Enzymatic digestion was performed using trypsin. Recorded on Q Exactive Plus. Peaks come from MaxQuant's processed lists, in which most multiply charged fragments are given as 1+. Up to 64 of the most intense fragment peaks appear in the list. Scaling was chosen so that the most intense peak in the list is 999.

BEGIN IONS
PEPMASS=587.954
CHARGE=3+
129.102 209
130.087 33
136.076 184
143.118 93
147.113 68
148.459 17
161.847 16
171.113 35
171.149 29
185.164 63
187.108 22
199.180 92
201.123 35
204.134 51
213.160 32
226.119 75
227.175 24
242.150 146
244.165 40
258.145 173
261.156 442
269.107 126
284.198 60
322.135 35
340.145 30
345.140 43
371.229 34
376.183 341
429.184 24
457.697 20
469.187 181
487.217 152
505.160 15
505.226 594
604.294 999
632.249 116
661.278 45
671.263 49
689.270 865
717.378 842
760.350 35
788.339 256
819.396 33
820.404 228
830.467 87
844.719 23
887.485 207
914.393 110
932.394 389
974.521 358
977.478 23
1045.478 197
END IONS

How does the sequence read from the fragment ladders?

A neutral mass of 1760.840 Da follows from the precursor at m/z 587.954 with charge 3+.

From a start of water plus a proton (19.018), the y ions read from the C-terminal end:
y1 147.113: +128.095 = K
y2 204.134: +57.021 = G
y3 261.156: +57.022 = G
y4 376.183: +115.027 = D
y5 505.226: +129.043 = E
y6 604.294: +99.068 = V
y7 717.378: +113.084 = L/I
y8 830.467: +113.089 = L/I
y9 887.485: +57.018 = G
y10 974.521: +87.036 = S
Gap from the last y ion to MH+: 787.33 = a stretch of undetermined residues

The b series is read from the N-terminus and starts from a proton (1.007):
b2 269.107: +268.100 = a mass that would fit H + M
b3 340.145: +71.038 = A
b4 469.187: +129.042 = E
b5 632.249: +163.062 = Y
b6 689.270: +57.021 = G
b7 788.339: +99.069 = V
b9 932.394: +144.055 = a mass that would fit G + S
b10 1045.478: +113.084 = L/I

Sequence with mass gaps: [gap 268.100]AEYGVSGLLVEDGGK. L stands for leucine or isoleucine, which have the same mass.

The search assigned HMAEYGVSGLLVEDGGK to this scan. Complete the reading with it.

HM accounts for the 268.100 gap (calc. 268.099).
Calculated mass 1760.840 Da; observed 1760.840 Da.

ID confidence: 99%
Assigned peaks:
129.10	y1-H2O
130.09	y1-NH3
136.08	immonium Y
143.12	int(GL-CO)
147.11	y1
171.11	int(GL)
185.16	int(LV-CO)
187.11	y2-NH3
199.18	int(LL-CO)
204.13	y2
213.16	int(LV)
227.18	int(LL)
258.15	int(SGL)
261.16	y3
269.11	b2
284.20	int(GLL)
322.14	b3-H2O
340.15	b3
345.14	b6++
371.23	int(SGLL)
376.18	y4
429.18	b8-H2O++
457.70	b9-H2O++
469.19	b4
487.22	y5-H2O
505.23	y5
604.29	y6
632.25	b5
661.28	a6
671.26	b6-H2O
689.27	b6
717.38	y7
760.35	a7
788.34	b7
830.47	y8
887.49	y9
932.39	b9
974.52	y10
1045.48	b10